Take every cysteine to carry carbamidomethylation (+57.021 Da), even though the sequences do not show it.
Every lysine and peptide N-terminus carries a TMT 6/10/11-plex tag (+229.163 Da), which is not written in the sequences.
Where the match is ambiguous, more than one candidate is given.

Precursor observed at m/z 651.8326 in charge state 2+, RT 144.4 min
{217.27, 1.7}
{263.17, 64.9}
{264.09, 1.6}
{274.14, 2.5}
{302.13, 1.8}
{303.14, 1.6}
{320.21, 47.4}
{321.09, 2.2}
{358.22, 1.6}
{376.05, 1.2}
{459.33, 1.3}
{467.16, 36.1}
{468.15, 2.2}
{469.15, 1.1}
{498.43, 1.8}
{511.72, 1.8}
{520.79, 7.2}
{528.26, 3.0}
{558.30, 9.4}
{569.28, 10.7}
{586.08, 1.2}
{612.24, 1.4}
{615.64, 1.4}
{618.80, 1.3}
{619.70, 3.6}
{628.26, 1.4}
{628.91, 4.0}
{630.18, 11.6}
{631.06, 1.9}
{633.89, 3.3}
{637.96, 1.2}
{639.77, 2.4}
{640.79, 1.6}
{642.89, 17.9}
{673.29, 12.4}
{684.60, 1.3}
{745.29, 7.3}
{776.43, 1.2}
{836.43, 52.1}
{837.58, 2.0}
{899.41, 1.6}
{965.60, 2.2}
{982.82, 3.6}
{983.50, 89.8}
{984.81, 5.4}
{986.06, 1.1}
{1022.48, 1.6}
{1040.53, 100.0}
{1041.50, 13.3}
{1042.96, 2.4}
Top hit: GATVDYFGPF - 99%
Modifications: only the fixed ones; Elemental formula: C60[13C]4H88N11[15N]O17; Mass error: +0.9 ppm; Matched intensity: 85%; Bond coverage: 5 of 9; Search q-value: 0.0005; Source protein: DJ-1/PfpI domain-containing protein (PAPYR_1665, A0ABQ8UU51); Taxon: Paratrimastix pyriformis; Residues the ladder does not order: G1-V4, P9-F10
Annotation: y2 at 263.17; y3 at 320.21; y4 at 467.16; y5 at 630.18; y6 at 745.29; b4 at 558.30; b5 at 673.29; b6 at 836.43; b7 at 983.50; b8 at 1040.53; b7-H2O at 965.60; p-H2O²⁺ at 642.89; y4 iso1 at 468.15; y5 iso1 at 631.06; b6 iso1 at 837.58; b8 iso1 at 1041.50

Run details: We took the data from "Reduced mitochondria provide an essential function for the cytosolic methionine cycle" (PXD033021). The sample derives from Paratrimastix pyriformis. Conditions of this sample: material: cells; tmt channels: differential centrifugation subcellular fractions (LOPIT). Proteolysis: trypsin. The mass spectrometer used was Orbitrap Fusion, with CID as the fragmentation method. MS2 resolution: low (0.5 m/z tolerance).